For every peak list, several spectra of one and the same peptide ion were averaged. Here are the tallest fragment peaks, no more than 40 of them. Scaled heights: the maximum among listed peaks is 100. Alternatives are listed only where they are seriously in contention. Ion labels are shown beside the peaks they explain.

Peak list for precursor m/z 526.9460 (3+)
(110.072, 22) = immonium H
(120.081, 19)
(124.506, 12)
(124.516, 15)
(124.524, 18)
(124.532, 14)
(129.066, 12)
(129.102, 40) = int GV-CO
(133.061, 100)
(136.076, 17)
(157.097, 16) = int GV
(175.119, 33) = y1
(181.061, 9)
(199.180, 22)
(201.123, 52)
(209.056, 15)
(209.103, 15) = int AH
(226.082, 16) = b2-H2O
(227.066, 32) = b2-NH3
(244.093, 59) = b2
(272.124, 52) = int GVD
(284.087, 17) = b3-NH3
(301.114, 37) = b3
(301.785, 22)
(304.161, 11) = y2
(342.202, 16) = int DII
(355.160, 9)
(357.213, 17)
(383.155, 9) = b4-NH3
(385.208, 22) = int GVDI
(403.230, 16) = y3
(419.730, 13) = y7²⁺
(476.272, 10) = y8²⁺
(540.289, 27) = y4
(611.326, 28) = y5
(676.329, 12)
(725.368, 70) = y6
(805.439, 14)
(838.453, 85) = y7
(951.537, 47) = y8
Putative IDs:
1) DQGVDIILNAHVER	high
Elemental formula: C67H111N21O23; Cleavages seen: 10 of 13; Species: Escherichia coli

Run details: The sample analysed here came from Escherichia coli. Fragmentation technique: HCD.